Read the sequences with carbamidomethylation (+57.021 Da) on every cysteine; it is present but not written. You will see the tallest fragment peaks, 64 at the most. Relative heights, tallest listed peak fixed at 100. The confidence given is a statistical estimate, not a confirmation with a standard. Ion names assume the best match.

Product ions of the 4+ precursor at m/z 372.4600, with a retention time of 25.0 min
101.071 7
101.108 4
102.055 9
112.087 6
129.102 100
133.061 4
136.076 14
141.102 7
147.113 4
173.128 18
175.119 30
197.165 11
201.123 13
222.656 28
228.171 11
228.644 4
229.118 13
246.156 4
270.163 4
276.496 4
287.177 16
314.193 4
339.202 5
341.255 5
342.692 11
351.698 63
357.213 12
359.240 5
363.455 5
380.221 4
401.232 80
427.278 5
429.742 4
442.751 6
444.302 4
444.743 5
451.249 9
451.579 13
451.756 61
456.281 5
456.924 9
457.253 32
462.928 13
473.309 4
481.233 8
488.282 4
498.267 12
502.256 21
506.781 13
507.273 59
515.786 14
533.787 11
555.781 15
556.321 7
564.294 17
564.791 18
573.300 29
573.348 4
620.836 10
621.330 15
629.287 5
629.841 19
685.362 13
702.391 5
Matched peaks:
mz,ion
175.119,y1
444.302,y3
222.656,y3++
573.348,y4
287.177,y4++
702.391,y5
351.698,y5++
401.232,y6++
451.756,y7++
515.786,y8++
573.300,y9++
629.841,y10++
462.928,y11+++
228.171,b2
341.255,b3
456.281,b4
228.644,b4++
457.253,b8++
314.193,y2-NH3
427.278,y3-NH3
556.321,y4-NH3
685.362,y5-NH3
342.692,y5-H2O++
442.751,y7-H2O++
506.781,y8-H2O++
507.273,y8-NH3++
564.294,y9-H2O++
564.791,y9-NH3++
620.836,y10-H2O++
621.330,y10-NH3++
173.128,internal-TV-CO
201.123,internal-TV
229.118,internal-ID
357.213,internal-KID
101.071,Q immonium
101.108,K immonium
102.055,E immonium
112.087,R-NH3 immonium
Suggested sequence: VKIDQTVEELRR with an M+1 precursor
Confidence: good
Elemental formula: C63H112N20O21
Calculated monoisotopic mass: 1484.8311 Da
Bonds covered: 10 of 11
From protein: Apolipoprotein A-IV (APOA4, P06727)
Residues: 210-221
Neutral mass: 1485.811 Da (M+1 peak)

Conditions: This sample is of Homo sapiens origin. The enzyme used for digestion was trypsin. Fragmentation method: HCD.